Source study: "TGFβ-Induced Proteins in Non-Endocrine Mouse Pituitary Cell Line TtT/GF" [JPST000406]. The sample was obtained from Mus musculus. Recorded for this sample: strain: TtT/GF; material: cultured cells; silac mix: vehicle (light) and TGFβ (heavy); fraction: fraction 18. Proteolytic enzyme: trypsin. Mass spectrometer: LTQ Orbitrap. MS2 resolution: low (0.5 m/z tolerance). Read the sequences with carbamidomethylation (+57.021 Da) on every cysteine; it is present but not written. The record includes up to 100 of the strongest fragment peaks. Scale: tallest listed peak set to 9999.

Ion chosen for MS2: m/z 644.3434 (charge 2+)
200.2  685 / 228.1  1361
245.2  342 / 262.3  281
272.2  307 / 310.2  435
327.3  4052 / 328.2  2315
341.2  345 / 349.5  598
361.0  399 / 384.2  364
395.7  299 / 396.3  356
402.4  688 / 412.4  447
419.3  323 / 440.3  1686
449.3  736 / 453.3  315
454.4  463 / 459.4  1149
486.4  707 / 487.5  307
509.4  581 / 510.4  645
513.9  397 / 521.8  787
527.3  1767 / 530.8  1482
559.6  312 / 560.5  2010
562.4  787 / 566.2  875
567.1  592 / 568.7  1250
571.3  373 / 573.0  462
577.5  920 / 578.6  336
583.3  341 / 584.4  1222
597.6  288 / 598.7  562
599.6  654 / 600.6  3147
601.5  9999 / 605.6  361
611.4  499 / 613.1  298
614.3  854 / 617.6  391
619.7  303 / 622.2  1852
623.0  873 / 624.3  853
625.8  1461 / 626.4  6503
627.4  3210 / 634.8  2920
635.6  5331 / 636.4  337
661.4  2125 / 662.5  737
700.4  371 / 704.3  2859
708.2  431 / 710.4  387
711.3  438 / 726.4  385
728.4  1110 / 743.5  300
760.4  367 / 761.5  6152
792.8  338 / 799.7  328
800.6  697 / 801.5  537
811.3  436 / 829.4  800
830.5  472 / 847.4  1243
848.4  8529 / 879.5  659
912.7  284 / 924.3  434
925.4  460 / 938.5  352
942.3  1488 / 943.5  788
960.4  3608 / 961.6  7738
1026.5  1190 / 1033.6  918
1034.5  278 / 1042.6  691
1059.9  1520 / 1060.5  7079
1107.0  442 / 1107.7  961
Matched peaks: 848.4 = y8, 961.6 = y9, 1060.5 = y10, 761.5 = y7, 635.6 = p-H2O²⁺, 327.3 = b3, 960.4 = b10, 704.3 = y6, 328.2 = y2, 560.5 = y4, 527.3 = b5, 440.3 = b4, 530.8 = y10²⁺, 228.1 = b2, 584.4 = b6, 459.4 = y3, 728.4 = b8, 829.4 = b9, 1042.6 = y10-H2O, 200.2 = a2, 510.4 = b5-NH3, 509.4 = b5-H2O, 830.5 = b9 13C, 412.4 = a4, 711.3 = b8-NH3, 710.4 = b8-H2O, 700.4 = a8
Peptide call: NIVLSGGSTMFR(+6)
Estimated probability: 99%
Modifications: a heavy SILAC label on R12; Molecular formula: C49[13C]6H92N16O17S; Calculated mass: 1286.6748 Da; Explained intensity: 49%; Bond coverage: 8 of 11; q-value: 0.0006; Taxon: Mus musculus; Precursor neutral mass: 1286.672 Da; Stretches of unproven order: N1-I2, G7-S8, F11-R12